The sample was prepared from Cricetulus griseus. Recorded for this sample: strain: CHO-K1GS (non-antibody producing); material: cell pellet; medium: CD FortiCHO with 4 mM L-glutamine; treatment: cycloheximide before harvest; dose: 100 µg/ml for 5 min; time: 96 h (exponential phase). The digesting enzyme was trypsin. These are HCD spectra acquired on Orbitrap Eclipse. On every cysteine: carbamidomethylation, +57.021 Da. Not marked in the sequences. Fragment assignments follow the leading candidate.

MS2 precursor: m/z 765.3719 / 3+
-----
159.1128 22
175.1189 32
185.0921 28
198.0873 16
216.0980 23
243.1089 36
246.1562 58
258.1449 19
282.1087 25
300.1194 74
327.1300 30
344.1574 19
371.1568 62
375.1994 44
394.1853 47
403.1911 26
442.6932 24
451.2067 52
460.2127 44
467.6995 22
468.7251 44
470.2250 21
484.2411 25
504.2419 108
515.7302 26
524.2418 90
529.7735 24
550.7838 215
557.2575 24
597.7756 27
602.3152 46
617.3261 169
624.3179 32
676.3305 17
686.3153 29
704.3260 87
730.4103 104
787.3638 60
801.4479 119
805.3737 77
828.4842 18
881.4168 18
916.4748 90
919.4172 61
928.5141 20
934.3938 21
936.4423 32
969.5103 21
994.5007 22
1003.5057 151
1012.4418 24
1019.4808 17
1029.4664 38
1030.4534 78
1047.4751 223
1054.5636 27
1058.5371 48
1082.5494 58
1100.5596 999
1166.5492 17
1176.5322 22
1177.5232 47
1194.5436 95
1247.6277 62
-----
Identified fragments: y1 +R at 175.1189; y2 +A at 246.1562; y3 +E at 375.1994; y4 +E at 504.2419; y5 +L at 617.3261; y6 +L at 730.4103; y7 +A at 801.4479; y8 +D at 916.4748; y9 +S at 1003.5057; y10 +P at 1100.5596; y10^2 at 550.7838; y11 +F at 1247.6277; y11^2 at 624.3179; b5 at 470.2250; b6 +S at 557.2575; b7 +F at 704.3260; b8 +T at 805.3737; b9 +N at 919.4172; b10 +Q at 1047.4751; b11 +F at 1194.5436; y10-H2O at 1082.5494; b7-H2O at 686.3153; b8-H2O at 787.3638; b10-H2O at 1029.4664; b10-NH3 at 1030.4534; b11-H2O at 1176.5322; b11-NH3 at 1177.5232; a7 at 676.3305; a10 at 1019.4808; a11 at 1166.5492; PS internal at 185.0921; TN-H2O internal at 198.0873; TN internal at 216.0980; NQ internal at 243.1089; PSD-H2O internal at 282.1087; PSD internal at 300.1194; TNQ internal at 344.1574; PSDA internal at 371.1568; PSDAL internal at 484.2411
Peptide: LPDGSSFTNQFPSDALLEEAR
Confidence in the match: 98%
Precursor mass error: +3.3 ppm | Source protein: UBX domain-containing protein 4 (Ubxn4, G3GZQ8) | Protein positions: 324-344 | Neutral mass: 2293.094 Da